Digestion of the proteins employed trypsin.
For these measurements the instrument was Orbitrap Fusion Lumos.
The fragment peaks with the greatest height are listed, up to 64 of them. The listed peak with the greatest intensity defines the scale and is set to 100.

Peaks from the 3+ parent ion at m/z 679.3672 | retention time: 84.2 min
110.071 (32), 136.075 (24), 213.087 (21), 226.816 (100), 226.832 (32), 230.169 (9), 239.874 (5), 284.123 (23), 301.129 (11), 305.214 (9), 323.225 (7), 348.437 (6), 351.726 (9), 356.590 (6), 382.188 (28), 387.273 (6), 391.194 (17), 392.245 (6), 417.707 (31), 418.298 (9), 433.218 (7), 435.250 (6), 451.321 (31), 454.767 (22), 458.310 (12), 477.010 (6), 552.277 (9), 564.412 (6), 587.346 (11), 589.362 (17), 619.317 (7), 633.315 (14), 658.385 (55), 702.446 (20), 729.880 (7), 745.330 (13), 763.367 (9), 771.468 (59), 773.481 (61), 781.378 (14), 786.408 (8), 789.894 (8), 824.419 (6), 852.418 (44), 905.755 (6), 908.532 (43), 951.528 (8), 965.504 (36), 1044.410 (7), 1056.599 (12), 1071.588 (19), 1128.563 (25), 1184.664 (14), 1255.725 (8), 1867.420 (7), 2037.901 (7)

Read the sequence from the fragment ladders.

At charge 3+, a precursor m/z of 679.3672 gives a neutral mass of 2035.080 Da.

y ions, from the C-terminus, starting at water plus a proton (19.018):
y(n) 387.273: +368.255 = a gap that this step does not resolve
y(n) 458.310: +71.037 = A
y(n) 587.346: +129.036 = E
y(n) 658.385: +71.039 = A
y(n) 771.468: +113.083 = L/I
y(n) 908.532: +137.064 = H
y(n) 1071.588: +163.056 = Y
y(n) 1184.664: +113.076 = L/I
Difference between MH+ and the last y ion: 851.42 = a gap that this step does not resolve

b ladder (N-terminus first), start = proton (1.007):
b1 392.245: +391.238 = S with the terminal +304.21
b2 552.277: +160.032 = C(+57.02)
b4 781.378: +229.101 = a gap, perhaps Q + T
b5 852.418: +71.040 = A
b6 965.504: +113.086 = L/I
b7 1128.563: +163.059 = Y

These singly charged ions give only part of the sequence: [TMTpro]-SC[Carbamidomethyl]{229.101}ALYHLAEA{368.255}. Read L as L or I.

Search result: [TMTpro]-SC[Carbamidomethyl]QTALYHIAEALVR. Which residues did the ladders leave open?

The gap of 229.101 is QT, calculated 229.106.
The gap of 368.255 is LVR, calculated 368.254.
Its calculated mass is 2035.085 Da, and the precursor gives 2035.080.

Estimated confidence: 99%
Fragment ions:
771.468 → y7
658.385 → y6
852.418 → b5
908.532 → y8
965.504 → b6
110.071 → Imm-H
1128.563 → b7
136.075 → Imm-Y
454.767 → y8++
1071.588 → y9
633.315 → b8++
1184.664 → y10
781.378 → b4
458.310 → y4
587.346 → y5
301.129 → internal-YH
552.277 → b2
763.367 → b4-H2O
305.214 → cleaved tag
789.894 → b11++
1255.725 → y11
392.245 → b1
824.419 → a5
387.273 → y3